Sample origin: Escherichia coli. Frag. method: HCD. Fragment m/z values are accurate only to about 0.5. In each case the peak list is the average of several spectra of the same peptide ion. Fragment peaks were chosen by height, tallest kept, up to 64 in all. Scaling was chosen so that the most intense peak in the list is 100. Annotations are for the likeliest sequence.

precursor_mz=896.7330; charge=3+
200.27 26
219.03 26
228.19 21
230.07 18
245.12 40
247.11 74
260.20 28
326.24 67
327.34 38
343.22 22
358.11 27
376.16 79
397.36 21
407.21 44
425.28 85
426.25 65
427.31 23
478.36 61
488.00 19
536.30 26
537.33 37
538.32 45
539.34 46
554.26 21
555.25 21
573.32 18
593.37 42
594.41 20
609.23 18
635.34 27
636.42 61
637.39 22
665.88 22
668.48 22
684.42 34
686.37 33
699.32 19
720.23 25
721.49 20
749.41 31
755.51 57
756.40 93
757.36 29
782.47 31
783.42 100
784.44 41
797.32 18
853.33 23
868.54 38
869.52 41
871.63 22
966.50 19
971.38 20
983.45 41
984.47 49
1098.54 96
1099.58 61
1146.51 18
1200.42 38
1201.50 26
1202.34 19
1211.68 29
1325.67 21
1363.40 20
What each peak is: 260.20 y2 +LK, 407.21 y3 +F, 478.36 y4 +A, 593.37 y5 +D, 756.40 y6 +Y, 869.52 y7 +L, 983.45 y8 +N, 1098.54 y9 +D, 1211.68 y10 +L, 1325.67 y11 +N, 247.11 b2 +MD, 376.16 b3 +E, 984.47 b8, 1200.42 b10 +SE, 1363.40 b11 +Y, 358.11 b3-H2O, 219.03 a2, 699.32 a6, 536.30 b9²⁺ or a5, 966.50 y8-NH3 or b8-H2O, 594.41 y5 iso1, 757.36 y6 iso1, 1099.58 y9 iso1, 1201.50 b10 iso1
Likeliest peptide: MDEMGYKESEYNLDNLYDAFLK - confident
Calculated monoisotopic mass: 2687.1771 Da | Intensity explained: 43% | Protein match: 2-isopropylmalate synthase (leuA, P09151) | Position in protein: 341-362 | Organism: Escherichia coli | Residues the ladder does not order: M1-D2, M4-E8, S9-E10, L21-K22